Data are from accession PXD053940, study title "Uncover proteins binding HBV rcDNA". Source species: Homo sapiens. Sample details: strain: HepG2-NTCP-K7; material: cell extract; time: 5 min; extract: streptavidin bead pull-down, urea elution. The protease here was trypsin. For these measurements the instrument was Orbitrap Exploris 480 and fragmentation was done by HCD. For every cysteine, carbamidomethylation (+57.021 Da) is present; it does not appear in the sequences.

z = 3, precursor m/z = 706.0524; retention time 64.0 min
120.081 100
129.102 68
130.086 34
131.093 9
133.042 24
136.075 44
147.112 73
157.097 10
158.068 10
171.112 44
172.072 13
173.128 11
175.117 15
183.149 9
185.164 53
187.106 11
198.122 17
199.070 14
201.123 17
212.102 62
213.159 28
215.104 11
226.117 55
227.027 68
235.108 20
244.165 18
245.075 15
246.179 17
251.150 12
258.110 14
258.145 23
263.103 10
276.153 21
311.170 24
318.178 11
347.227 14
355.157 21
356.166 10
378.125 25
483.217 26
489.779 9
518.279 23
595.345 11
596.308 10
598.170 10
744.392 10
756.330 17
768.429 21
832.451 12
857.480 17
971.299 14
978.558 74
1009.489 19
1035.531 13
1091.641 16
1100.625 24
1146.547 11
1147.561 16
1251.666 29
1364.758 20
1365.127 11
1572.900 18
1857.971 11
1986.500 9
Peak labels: y1 147.112, y2 276.153, y4 518.279, y6 768.429, y8 978.558, y8++ 489.779, y9 1091.641, y10 1251.666, y11 1364.758, b2 171.112, y1-H2O 129.102, y1-NH3 130.086, y2-H2O 258.145, internal-PQE 355.157, internal-PQEQ 483.217, internal-PQEQLC 756.330, imm. C(cam) 133.042
Proposed sequence: IGVPQEQLCLPLHILEEK, 0.99
Elemental formula: C95H158N24O28S
Bond coverage: 9 of 17
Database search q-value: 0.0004
Protein: DISP complex protein LRCH3 (LRCH3, Q96II8)
Protein positions: 732-749
Taxon: Homo sapiens
Stretches of unproven order: I1-G2, V3-Q7, P11-L12, H13-I14, L15-E16